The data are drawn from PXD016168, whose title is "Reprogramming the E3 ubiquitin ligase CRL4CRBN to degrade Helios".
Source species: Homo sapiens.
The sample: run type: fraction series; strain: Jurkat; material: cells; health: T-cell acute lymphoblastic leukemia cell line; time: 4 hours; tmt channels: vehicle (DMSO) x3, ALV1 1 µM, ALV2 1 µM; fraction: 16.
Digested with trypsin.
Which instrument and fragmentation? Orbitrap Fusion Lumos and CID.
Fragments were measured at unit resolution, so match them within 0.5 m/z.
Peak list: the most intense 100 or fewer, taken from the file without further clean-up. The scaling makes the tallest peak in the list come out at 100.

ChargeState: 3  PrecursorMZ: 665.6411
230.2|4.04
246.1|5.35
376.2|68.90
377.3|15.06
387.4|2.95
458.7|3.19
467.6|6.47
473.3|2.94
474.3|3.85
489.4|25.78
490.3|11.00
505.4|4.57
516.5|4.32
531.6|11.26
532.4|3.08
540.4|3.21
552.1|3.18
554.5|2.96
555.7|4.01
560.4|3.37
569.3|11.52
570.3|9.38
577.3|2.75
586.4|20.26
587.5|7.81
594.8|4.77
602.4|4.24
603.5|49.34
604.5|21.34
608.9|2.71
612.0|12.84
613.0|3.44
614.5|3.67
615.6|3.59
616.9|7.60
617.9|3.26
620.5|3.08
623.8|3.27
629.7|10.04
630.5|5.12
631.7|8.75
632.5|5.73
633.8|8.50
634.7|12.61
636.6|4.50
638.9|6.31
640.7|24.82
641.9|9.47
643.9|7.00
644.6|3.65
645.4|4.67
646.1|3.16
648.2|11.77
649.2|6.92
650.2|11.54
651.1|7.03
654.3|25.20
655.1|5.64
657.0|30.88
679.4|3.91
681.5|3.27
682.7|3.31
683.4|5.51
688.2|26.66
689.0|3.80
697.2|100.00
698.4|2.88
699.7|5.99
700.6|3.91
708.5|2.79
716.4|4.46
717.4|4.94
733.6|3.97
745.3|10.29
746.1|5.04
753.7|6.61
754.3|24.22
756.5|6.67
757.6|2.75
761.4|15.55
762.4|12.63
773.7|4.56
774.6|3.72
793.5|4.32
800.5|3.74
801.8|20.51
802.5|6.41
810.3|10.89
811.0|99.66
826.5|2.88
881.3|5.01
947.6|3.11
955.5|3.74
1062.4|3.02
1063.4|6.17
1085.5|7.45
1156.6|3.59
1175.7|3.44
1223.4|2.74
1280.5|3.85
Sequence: HPGC(cam)YTC(cam)ADC(cam)GLNLK(tmt) - 0.99
Modified residues: carbamidomethylation on C4, carbamidomethylation on C7, carbamidomethylation on C10 and a TMT 6/10/11-plex tag on K15 | Precursor error: +0.2 ppm | Backbone bonds with an ion: 6 of 14 | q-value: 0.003 | Source protein: PDZ and LIM domain protein 2 (PDLIM2, Q96JY6) | Protein positions: 307-321 | Organism: Homo sapiens | Order not fixed by the main ion series: H1-C7, A8-D9, G11-L12
Peak labels:
  697.2 b12²⁺
  376.2 y1
  603.5 y3
  489.4 y2
  640.7 y9²⁺ or b11²⁺
  604.5 y3 iso1
  586.4 y3-NH3
  377.3 y1 iso1
  612.0 b10²⁺
  531.6 b9²⁺
  490.3 y2 iso1
  810.3 b14²⁺
  587.5 y3-NH3 iso1
  773.7 y5
  560.4 y8²⁺
  1062.4 b9